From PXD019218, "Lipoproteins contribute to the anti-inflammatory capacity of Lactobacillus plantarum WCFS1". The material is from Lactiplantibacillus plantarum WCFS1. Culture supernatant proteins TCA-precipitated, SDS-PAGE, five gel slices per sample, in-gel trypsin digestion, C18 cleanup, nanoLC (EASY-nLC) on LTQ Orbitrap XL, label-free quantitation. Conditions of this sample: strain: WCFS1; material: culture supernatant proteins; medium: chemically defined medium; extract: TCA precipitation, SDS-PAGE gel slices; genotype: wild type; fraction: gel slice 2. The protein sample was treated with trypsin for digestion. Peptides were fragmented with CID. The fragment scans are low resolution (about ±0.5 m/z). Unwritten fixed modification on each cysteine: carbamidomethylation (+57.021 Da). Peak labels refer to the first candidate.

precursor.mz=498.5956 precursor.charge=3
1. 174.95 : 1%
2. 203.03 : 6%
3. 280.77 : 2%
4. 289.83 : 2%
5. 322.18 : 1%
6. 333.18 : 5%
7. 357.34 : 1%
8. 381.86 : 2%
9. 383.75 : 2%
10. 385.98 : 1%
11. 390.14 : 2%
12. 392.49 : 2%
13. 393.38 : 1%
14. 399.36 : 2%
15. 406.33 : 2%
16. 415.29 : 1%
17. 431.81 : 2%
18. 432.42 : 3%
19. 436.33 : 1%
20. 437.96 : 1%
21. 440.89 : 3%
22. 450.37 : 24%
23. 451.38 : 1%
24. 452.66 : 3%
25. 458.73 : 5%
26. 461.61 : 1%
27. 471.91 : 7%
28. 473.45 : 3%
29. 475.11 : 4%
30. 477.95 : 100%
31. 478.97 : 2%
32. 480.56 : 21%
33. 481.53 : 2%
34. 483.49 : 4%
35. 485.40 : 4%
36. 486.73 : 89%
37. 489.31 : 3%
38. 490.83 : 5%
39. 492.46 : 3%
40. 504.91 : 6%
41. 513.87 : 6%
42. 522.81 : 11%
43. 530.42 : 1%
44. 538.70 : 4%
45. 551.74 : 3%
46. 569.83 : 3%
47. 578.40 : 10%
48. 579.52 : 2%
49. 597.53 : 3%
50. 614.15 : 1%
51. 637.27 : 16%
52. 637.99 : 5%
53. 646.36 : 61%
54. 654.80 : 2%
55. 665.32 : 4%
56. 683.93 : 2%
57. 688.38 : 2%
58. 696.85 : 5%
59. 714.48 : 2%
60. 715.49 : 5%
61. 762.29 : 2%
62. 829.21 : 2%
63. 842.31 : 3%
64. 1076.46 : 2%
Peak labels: 450.37: y4, 578.40: y5, 289.83: y5^2, 665.32: y6, 440.89: y8^2, 646.36: y12^2, 696.85: y13^2, 203.03: b2, 715.49: b7, 458.73: b9^2, 522.81: b10^2, 637.27: y12-H2O^2, 451.38: y4 M+1, 579.52: y5 M+1
ID: TTSKPVTNSQGAFR
Match probability: 0.99
Precursor mass error: +1.0 ppm | Protein: Cell wall hydrolase/muramidase (acm2, F9URD9) | Neutral mass: 1492.765 Da | Termini: one end was not made by the enzyme | Stretches of unproven order: S3-V6, G11-R14